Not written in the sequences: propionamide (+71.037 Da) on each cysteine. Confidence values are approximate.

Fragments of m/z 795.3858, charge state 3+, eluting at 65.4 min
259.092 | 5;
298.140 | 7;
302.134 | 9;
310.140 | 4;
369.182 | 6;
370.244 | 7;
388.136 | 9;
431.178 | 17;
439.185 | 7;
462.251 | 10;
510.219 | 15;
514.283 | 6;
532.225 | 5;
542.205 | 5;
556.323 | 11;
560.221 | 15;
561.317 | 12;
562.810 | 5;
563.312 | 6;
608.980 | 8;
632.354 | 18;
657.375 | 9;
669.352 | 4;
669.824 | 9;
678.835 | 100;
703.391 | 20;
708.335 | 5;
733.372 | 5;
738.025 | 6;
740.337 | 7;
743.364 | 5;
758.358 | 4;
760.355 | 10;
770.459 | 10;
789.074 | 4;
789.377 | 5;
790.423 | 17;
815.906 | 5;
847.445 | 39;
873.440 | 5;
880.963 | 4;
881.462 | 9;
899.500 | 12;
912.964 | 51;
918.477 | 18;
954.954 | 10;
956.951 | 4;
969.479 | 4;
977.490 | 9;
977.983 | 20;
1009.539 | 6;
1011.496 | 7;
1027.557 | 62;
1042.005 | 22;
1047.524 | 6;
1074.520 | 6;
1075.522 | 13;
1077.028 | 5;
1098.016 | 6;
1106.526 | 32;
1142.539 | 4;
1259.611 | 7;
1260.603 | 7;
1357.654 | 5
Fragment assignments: 758.36: y13++; 912.96: y16++ +PVI; 977.49: y17++ +E; 1042.01: y18++ +E; 1106.53: y19++ +E; 738.03: y19+++; 302.13: b3 +TAE; 431.18: b4 +E; 560.22: b5 +E; 880.96: y16-CH4SO++; 1098.02: y19-NH3++; 542.21: b5-H2O; 532.23: a5; 789.38: prec-H2O+++; 388.14: internal-EEE; 881.46: y16-CH4SO++ iso1; 977.98: y17++ iso1
Candidate: TAEEEPVITHGFTM[Oxidation]TTEISFK (0.90)
Precursor error: +4.3 ppm | From protein: 1-phosphatidylinositol 4,5-bisphosphate phosphodiesterase beta-1 (PLCB1, Q9NQ66) | Protein positions: 369-389 | Organism: Homo sapiens | Order not fixed by the main ion series: T1-A2, P6-I8, T9-K21
Another precursor seems to contribute: KQIWTLEQPPDEAGSAAVCLR, 3+, precursor 795.08. Ions: 370.24: b3; 462.25: y3; 556.32: b4; 561.32: y4; 632.35: y5; 657.38: b5; 703.39: y6; 770.46: b6; 790.42: y7; 847.45: y8; 899.50: b7; 918.48: y9; 1027.56: b8; 1047.52: y10; 1259.61: y12

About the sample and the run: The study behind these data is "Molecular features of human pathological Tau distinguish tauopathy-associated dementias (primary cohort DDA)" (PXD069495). Taxonomy: Homo sapiens. Experimental condition: material: cerebral cortex; clinical group: chronic traumatic encephalopathy; extract: sarkosyl-insoluble fraction. The peptides result from digestion with trypsin. Measurements were performed with timsTOF Pro as the instrument.